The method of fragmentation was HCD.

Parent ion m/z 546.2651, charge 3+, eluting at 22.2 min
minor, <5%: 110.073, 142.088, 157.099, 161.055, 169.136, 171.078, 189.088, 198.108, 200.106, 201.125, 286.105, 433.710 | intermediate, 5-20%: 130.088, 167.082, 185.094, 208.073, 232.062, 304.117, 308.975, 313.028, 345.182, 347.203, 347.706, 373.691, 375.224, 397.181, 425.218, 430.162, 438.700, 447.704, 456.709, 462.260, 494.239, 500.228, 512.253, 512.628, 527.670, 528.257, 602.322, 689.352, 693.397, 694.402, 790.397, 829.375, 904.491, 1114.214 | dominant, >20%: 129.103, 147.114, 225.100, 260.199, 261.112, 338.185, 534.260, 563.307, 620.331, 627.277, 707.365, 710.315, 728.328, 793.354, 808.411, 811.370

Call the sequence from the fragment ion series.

A precursor at m/z 546.2651 with charge 3+ means a neutral mass of 1635.773 Da.

The y series is read from the C-terminus and starts from water plus a proton (19.018):
y1 147.114: +128.096 = K
y2 260.199: +113.085 = L/I
y3 375.224: +115.025 = D
y4 462.260: +87.036 = S
y5 563.307: +101.047 = T
y6 620.331: +57.024 = G
y7 707.365: +87.034 = S
y8 808.411: +101.046 = T
Delta (MH+ - last y): 828.37 = unidentified residues

b ladder, read from the N-terminal end, beginning with a proton (1.007):
b2 225.100: +224.093 = a mass that would fit H + S
b3 338.185: +113.085 = L/I
b4 425.218: +87.033 = S
b5 512.253: +87.035 = S
b6 627.277: +115.024 = D
b7 728.328: +101.051 = T
b8 829.375: +101.047 = T

That gives <gap 224.093>LSSDTTTSGTSDLK; these steps do not settle the rest. I and L are not distinguished.

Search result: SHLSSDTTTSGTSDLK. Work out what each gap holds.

- SH: calculated 224.091, observed 224.093
Its calculated mass is 1635.759 Da, and the precursor gives 1635.773.

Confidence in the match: high
What each peak is: immonium H (110.073), y1-H2O (129.103), y1-NH3 (130.088), y1 (147.114), internal-TS-H2O (171.078), internal-TS (189.088), internal-LS (201.125), b2 (225.100), y2 (260.199), internal-SDT-H2O (286.105), internal-SDT (304.117), b3 (338.185), y7-H2O++ (345.182), y3 (375.224), b4 (425.218), b9-H2O++ (456.709), y4 (462.260), b5-H2O (494.239), b10-H2O++ (500.228), b5 (512.253), y5 (563.307), y6-H2O (602.322), y6 (620.331), b6 (627.277), y7-H2O (689.352), y7 (707.365), b7-H2O (710.315), b7 (728.328), y8-H2O (790.397), y8 (808.411), b8-H2O (811.370), b8 (829.375)